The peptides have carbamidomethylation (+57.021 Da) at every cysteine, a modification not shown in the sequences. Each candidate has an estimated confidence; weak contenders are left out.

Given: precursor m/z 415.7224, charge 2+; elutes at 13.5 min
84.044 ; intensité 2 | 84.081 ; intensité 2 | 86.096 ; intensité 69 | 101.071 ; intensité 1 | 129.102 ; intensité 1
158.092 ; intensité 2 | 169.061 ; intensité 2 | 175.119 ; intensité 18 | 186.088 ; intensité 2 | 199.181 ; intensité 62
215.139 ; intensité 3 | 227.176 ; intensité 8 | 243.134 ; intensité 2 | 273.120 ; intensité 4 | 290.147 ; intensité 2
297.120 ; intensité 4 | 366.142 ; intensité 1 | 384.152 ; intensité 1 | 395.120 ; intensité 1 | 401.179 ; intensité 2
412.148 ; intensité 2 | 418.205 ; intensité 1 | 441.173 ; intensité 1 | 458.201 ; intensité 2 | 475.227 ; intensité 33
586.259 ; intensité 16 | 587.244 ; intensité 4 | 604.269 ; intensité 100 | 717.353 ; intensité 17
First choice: LIEGQDR
Confidence: 99%
Other candidates: -
Mods: none | Chemical formula: C34H59N11O13 | Mass error: +1.0 ppm | Matched intensity: 96% | Cleavages seen: 6 of 6 | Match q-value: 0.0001 | Protein: Cytochrome P450 monooxygenase 37 (KIW84_044339, A0A9D5AVA3) | Precursor neutral mass: 829.430 Da | Order not shown by the fragments: none
Fragment annotation: 84.044 is immonium E-18, 86.096 is immonium L/I, 101.071 is immonium Q, 158.092 is y1-17, 175.119 is y1, 186.088 is int GQ, 199.181 is a2, 215.139 is int IE-28, 227.176 is b2, 243.134 is int IE, 273.120 is y2-17, 290.147 is y2, 401.179 is y3-17, 418.205 is y3, 458.201 is y4-17, 475.227 is y4, 586.259 is y5-18, 587.244 is y5-17, 604.269 is y5, 717.353 is y6

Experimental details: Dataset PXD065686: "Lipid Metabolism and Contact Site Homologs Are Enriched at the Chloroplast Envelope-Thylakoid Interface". Derived from Lathyrus oleraceus. Sample details: material: chloroplast membrane fraction; extract: sucrose gradient membrane fraction, in-gel tryptic digest. Protein cleavage by trypsin. The measurements were made on Orbitrap Eclipse.